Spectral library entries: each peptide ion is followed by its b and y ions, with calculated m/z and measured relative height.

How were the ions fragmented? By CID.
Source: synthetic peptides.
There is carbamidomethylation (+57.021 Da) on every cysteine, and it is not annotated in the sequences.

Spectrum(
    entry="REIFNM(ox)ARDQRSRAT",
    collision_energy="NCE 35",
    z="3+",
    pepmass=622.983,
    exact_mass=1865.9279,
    ms2={191.103: (1, "y2"), 200.121: (1, "b3^2"), 286.151: (2, "b2"), 330.677: (1, "b5^2"), 347.204: (4, "y3"), 359.701: (23, "y6^2"), 399.235: (4, "b3"), 404.195: (4, "b6^2"), 417.215: (13, "y7^2"), 434.236: (9, "y4"), 495.265: (7, "y8^2"), 517.764: (20, "b8^2"), 530.784: (30, "y9^2"), 575.277: (100, "b9^2"), 590.337: (66, "y5"), 604.302: (46, "y10^2"), 639.306: (4, "b10^2"), 660.346: (4, "b5"), 661.323: (1, "y11^2"), 717.357: (10, "b11^2"), 718.395: (31, "y6"), 734.857: (1, "y12^2"), 760.873: (5, "b12^2"), 791.399: (2, "y13^2"), 807.382: (4, "b6"), 833.422: (7, "y7"), 855.921: (11, "y14^2"), 874.442: (7, "b14^2"), 878.419: (2, "b7"), 989.523: (1, "y8"), 1034.520: (3, "b8"), 1060.561: (1, "y9"), 1149.547: (2, "b9"), 1277.606: (1, "b10")}
)

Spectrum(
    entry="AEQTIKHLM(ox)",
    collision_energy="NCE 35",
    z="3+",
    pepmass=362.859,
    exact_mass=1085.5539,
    ms2={166.053: (8, "y1"), 201.087: (30, "b2"), 272.649: (1, "y4^2"), 279.137: (4, "y2"), 329.146: (3, "b3"), 329.191: (3, "y5^2"), 336.190: (2, "b6^2"), 379.715: (13, "y6^2"), 404.719: (6, "b7^2"), 416.196: (1, "y3"), 430.193: (2, "b4"), 443.744: (100, "y7^2"), 461.261: (9, "b8^2"), 508.266: (52, "y8^2"), 543.277: (1, "b5"), 544.291: (4, "y4"), 657.375: (1, "y5"), 671.372: (1, "b6"), 758.423: (1, "y6"), 808.431: (1, "b7")}
)

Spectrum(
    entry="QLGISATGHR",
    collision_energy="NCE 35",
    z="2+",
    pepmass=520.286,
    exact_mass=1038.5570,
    ms2={175.119: (16, "y1"), 242.150: (16, "b2"), 271.146: (1, "y5^2"), 299.171: (11, "b3"), 312.178: (8, "y2"), 369.199: (17, "y3"), 371.204: (5, "y7^2"), 399.714: (19, "y8^2"), 412.255: (44, "b4"), 433.230: (8, "b9^2"), 456.257: (21, "y9^2"), 470.247: (33, "y4"), 499.287: (9, "b5"), 541.284: (24, "y5"), 570.325: (4, "b6"), 628.316: (100, "y6"), 671.372: (3, "b7"), 728.394: (3, "b8"), 741.400: (12, "y7"), 798.422: (77, "y8"), 865.453: (9, "b9"), 911.506: (9, "y9")}
)

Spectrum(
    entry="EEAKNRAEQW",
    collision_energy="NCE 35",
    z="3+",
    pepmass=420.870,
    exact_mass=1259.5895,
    ms2={205.097: (87, "y1"), 259.092: (1, "b2"), 286.637: (1, "b5^2"), 330.130: (3, "b3"), 333.156: (11, "y2"), 345.172: (1, "y5^2"), 400.206: (100, "b7^2"), 402.193: (2, "y6^2"), 458.225: (2, "b4"), 462.198: (1, "y3"), 464.728: (6, "b8^2"), 466.241: (3, "y7^2"), 501.759: (12, "y8^2"), 528.757: (26, "b9^2"), 533.235: (1, "y4"), 566.281: (7, "y9^2"), 728.369: (1, "b6"), 928.448: (1, "b8")}
)

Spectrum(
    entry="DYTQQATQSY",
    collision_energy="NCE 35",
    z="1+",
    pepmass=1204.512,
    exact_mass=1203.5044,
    ms2={380.145: (1, "b3"), 397.172: (1, "y3"), 498.219: (3, "y4"), 508.204: (3, "b4"), 569.257: (4, "y5"), 636.262: (14, "b5"), 697.315: (13, "y6"), 707.299: (45, "b6"), 808.347: (44, "b7"), 825.374: (12, "y7"), 926.421: (13, "y8"), 936.406: (86, "b8"), 1023.438: (100, "b9"), 1089.485: (1, "y9")}
)

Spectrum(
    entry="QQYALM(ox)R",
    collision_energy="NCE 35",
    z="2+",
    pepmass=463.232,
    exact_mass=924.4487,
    ms2={175.119: (10, "y1"), 253.641: (1, "y4^2"), 257.124: (6, "b2"), 322.154: (66, "y2"), 335.173: (17, "y5^2"), 399.202: (1, "y6^2"), 420.188: (2, "b3"), 435.238: (100, "y3"), 491.225: (1, "b4"), 506.276: (53, "y4"), 604.309: (1, "b5"), 669.339: (55, "y5"), 751.344: (1, "b6"), 797.397: (1, "y6")}
)